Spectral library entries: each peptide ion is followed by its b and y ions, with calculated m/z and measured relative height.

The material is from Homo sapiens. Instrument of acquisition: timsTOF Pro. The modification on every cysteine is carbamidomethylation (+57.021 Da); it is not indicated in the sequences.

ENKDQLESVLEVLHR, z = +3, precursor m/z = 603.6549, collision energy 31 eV
    '262.669': 915 = y4^2+
    '312.178': 721 = y2
    '383.732': 899 = y6^2+
    '425.262': 854 = y3
    '476.782': 616 = y8^2+
    '487.215': 314 = b4
    '524.330': 447 = y4
    '615.273': 383 = b5
    '643.317': 407 = b11^2+
    '653.373': 999 = y5
    '728.357': 242 = b6
    '766.457': 890 = y6
    '783.436': 242 = y13^2+
    '857.400': 318 = b7
    '865.525': 165 = y7
    '944.432': 290 = b8
    '952.557': 737 = y8
    '1043.500': 254 = b9
    '1081.600': 250 = y9
    '1194.684': 40 = y10
    '1384.695': 318 = b12

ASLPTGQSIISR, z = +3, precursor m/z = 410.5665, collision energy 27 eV
    '375.235': 851 = y3
    '431.243': 619 = y8^2+
    '488.319': 943 = y4
    '575.351': 535 = y5
    '655.341': 506 = b7
    '742.373': 999 = b8

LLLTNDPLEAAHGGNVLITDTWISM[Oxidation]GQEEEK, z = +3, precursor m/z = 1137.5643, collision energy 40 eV
    '276.155': 671 = y2
    '441.307': 591 = b4
    '534.241': 182 = y4
    '670.377': 292 = b6
    '719.321': 846 = y6
    '785.341': 335 = y13^2+
    '864.968': 503 = b17^2+
    '953.388': 335 = y8
    '1029.547': 999 = b20^2+
    '1066.472': 933 = y9
    '1173.110': 394 = b22^2+
    '1229.652': 809 = b23^2+
    '1273.168': 613 = b24^2+
    '1375.197': 489 = b26^2+

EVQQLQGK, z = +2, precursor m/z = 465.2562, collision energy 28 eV
    '204.134': 945 = y2
    '332.193': 602 = y3
    '445.277': 999 = y4
    '485.235': 358 = b4
    '573.336': 972 = y5
    '598.320': 380 = b5
    '701.394': 624 = y6
    '726.378': 364 = b6
    '800.462': 348 = y7

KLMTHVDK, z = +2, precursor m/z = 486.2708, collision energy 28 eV
    '262.140': 534 = y2
    '498.267': 581 = y4
    '599.315': 302 = y5
    '611.333': 523 = b5
    '710.402': 424 = b6
    '730.355': 842 = y6
    '825.429': 999 = b7
    '843.439': 581 = y7

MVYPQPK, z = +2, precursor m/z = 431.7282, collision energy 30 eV
    '231.116': 927 = b2
    '244.166': 999 = y2
    '372.224': 615 = y3
    '469.277': 782 = y4
    '632.340': 478 = y5
    '731.409': 594 = y6